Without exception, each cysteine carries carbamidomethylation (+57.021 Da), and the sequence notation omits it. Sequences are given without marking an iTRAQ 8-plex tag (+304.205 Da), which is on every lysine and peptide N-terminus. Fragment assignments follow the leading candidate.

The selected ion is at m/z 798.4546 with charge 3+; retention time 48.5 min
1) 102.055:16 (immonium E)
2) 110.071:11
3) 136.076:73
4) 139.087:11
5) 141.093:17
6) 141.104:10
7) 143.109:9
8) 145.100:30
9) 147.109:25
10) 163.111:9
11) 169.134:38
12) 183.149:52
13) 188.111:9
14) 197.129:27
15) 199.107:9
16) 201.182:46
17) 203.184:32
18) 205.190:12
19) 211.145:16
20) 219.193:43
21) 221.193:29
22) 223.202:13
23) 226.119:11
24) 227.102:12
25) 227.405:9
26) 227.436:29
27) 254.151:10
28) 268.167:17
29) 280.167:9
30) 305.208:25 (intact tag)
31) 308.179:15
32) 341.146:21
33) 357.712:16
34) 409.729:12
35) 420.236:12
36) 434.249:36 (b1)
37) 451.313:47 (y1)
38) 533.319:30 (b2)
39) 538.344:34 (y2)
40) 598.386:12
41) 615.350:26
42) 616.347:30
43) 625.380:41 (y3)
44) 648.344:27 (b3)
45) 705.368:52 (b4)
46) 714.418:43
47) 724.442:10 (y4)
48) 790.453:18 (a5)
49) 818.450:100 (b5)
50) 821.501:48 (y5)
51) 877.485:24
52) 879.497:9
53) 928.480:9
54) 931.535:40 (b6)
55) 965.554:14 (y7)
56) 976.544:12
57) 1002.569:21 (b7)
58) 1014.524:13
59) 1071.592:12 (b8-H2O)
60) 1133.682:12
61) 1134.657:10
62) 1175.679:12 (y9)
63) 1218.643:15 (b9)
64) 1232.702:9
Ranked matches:
  EVDGLLASEPLGSPVSSK - high
Modified residues: only the fixed ones
Elemental formula: C91[13C]14H177N25[15N]2O35
Error: +4.5 ppm
Neutral mass: 2392.342 Da
Stretches of unproven order: S8-E9, P10-L11, G12-S13

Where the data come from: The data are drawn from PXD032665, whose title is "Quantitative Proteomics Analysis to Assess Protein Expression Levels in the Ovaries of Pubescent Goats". Sample from Capra hircus. Recorded for this sample: strain: Anhui white goat; material: ovary; itraq mix: prepubertal and pubertal ovaries. Cleaved with trypsin. Acquired on Q Exactive HF.